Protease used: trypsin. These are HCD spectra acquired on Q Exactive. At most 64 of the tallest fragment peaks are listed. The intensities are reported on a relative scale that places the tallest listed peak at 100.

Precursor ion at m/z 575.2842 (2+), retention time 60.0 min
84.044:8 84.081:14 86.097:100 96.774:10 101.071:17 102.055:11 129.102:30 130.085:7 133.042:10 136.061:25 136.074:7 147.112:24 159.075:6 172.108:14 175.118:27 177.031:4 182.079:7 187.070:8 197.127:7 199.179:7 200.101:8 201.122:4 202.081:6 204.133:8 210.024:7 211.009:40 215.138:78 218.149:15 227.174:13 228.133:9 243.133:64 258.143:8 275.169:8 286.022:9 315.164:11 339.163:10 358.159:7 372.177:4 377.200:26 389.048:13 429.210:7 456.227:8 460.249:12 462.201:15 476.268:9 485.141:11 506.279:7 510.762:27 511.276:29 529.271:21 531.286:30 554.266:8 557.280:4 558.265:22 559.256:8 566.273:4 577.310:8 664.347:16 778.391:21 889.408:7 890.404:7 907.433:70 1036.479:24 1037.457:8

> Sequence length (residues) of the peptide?
10 residues long.

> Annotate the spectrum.
84.04 [imm(E-H2O)], 84.08 [imm(K-NH3)], 86.10 [imm(L/I)], 102.06 [imm(E)], 129.10 [y1-H2O], 130.09 [y1-NH3], 147.11 [y1], 201.12 [internal TV], 202.08 [internal NS], 215.14 [a2], 243.13 [b2], 258.14 [y2-H2O], 372.18 [b3], 377.20 [y3], 476.27 [y4], 566.27 [prec-H2O++], 577.31 [y5], 664.35 [y6], 778.39 [y7], 890.40 [y8-NH3], 907.43 [y8], 1036.48 [y9]

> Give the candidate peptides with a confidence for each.
LEENSTVTEK
ID confidence: very strong